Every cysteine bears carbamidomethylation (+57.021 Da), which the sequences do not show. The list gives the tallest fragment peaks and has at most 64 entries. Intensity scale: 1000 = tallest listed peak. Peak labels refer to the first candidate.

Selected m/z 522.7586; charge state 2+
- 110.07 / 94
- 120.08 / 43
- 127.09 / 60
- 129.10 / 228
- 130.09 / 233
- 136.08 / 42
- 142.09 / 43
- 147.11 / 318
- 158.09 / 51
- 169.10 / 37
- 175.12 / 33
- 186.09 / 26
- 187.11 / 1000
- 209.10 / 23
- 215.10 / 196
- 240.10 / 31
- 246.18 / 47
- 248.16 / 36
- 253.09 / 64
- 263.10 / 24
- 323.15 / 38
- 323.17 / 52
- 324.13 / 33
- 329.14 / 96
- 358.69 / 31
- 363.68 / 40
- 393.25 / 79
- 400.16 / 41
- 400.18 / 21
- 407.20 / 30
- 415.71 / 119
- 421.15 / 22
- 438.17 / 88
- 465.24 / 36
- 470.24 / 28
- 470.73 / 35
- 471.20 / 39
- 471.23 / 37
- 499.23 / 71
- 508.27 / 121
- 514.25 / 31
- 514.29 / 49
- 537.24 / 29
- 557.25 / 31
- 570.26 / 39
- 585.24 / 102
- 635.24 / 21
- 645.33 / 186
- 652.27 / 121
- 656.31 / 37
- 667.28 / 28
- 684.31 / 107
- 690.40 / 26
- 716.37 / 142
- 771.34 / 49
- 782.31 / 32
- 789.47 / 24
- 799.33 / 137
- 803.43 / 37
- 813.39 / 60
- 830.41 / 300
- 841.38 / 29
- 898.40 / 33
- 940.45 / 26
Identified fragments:
147.11,y1 +K
246.18,y2 +V
393.25,y3 +F
508.27,y4 +D
645.33,y5 +H
323.17,y5^2
716.37,y6 +A
358.69,y6^2
830.41,y7 +N
415.71,y7^2
465.24,y8^2 +V
215.10,b2 +DV
329.14,b3 +N
400.18,b4 +A
537.24,b5 +H
652.27,b6 +D
799.33,b7 +F
898.40,b8 +V
129.10,y1-18
130.09,y1-17
813.39,y7-17
407.20,y7-17^2
635.24,b6-17
782.31,b7-17
187.11,a2
771.34,a7
514.25,precursor-17^2
158.09,internal-NA-28
186.09,internal-NA
209.10,internal-AH
253.09,internal-HD
263.10,internal-DF
323.15,internal-NAH
324.13,internal-AHD
438.17,internal-NAHD
471.20,internal-AHDF
499.23,internal-HDFV
110.07,immonium H
120.08,immonium F
Best hit: DVNAHDFVK (confidence 99%)
Elemental formula: C46H69N13O15; Share of listed intensity explained: 81%; Cleavages seen: 8 of 8; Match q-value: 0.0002; Protein: 40S ribosomal protein S19-like (LOC116295567, A0A6P8HV75)

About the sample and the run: The specimen is from Actinia fragacea. The protein sample was treated with trypsin for digestion. The mass spectrometer was Q Exactive HF.